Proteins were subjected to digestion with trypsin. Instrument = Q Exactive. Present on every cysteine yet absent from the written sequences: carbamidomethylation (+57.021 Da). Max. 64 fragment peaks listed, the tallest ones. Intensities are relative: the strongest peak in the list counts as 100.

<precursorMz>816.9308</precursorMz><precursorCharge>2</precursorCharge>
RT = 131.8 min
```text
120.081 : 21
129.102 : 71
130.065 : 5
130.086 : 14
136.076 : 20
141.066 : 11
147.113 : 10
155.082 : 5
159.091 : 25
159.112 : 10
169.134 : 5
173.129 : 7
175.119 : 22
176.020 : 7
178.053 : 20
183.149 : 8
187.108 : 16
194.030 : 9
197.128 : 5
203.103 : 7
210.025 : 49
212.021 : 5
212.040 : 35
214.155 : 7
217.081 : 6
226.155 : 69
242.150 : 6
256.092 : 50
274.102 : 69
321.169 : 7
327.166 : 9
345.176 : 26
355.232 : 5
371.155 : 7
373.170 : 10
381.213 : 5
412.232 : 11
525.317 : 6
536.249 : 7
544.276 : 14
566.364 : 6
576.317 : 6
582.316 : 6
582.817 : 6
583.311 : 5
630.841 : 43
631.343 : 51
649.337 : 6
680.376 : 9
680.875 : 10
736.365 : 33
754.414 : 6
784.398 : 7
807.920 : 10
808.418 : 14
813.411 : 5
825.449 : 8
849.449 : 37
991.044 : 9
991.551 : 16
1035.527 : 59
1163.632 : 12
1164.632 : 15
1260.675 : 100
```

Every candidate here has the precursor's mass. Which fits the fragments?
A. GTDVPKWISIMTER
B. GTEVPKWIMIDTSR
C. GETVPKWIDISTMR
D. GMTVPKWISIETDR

A = GTDVPKWISIMTER. Ion matches (b and y): 14 for A, 1 for B, 1 for C and 1 for D.

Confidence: fairly confident
Fragment matches:
141.07  b(2)-H2O
159.09  W immonium
169.13  int(VP-CO)
175.12  y(1)
197.13  int(VP)
217.08  int(TD)
226.16  int(PK)
256.09  b(3)-H2O
274.10  b(3)
345.18  a(4)
373.17  b(4)
412.23  int(PKW)
525.32  int(PKWI)
536.25  y(4)
582.32  y(9)(2+)
582.82  y(9)(2+) iso1
630.84  y(10)(2+)
631.34  y(10)(2+) iso1
649.34  y(5)
680.38  y(11)(2+)
680.88  y(11)(2+) iso1
736.37  y(6)
784.40  b(7)
807.92  parent-H2O(2+)
808.42  parent-NH3(2+)
849.45  y(7)
1035.53  y(8)
1163.63  y(9)
1164.63  y(9) iso1
1260.68  y(10)